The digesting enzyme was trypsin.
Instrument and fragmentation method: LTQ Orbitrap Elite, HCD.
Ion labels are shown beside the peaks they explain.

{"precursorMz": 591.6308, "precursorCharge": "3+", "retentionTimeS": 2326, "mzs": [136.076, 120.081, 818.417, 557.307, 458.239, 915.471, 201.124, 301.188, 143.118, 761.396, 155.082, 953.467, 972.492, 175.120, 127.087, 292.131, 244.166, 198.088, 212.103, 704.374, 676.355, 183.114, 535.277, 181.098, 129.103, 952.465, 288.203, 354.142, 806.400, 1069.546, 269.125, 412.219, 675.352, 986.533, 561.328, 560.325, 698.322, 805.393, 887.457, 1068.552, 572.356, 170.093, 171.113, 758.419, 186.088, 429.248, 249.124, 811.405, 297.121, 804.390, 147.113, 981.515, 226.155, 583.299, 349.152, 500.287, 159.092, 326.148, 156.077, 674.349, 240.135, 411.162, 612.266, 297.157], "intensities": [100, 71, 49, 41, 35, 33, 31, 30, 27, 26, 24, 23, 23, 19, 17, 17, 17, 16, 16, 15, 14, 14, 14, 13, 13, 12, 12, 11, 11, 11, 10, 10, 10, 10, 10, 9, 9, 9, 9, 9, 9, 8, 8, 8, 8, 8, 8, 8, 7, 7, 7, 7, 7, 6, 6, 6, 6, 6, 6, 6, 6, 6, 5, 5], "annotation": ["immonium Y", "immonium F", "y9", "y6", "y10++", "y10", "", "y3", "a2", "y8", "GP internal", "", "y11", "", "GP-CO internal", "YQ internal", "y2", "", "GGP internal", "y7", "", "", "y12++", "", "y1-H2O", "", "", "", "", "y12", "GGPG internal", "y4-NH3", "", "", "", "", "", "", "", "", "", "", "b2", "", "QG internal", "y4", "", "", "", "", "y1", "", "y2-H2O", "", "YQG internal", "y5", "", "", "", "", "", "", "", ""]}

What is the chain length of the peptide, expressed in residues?
It contains 20 residues.

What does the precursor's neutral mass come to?
Take the m/z, subtract 1.00728, multiply what remains by 3, and you get 1771.871 Da.

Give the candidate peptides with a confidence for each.
GLYQGAGGPGPGGFGAQGPK - near certain, 99%

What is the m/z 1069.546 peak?
The peak at m/z 1069.546 is assigned to y12, which represents the last 12 residues (PGPGGFGAQGPK), charge 1+.

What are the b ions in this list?
b2.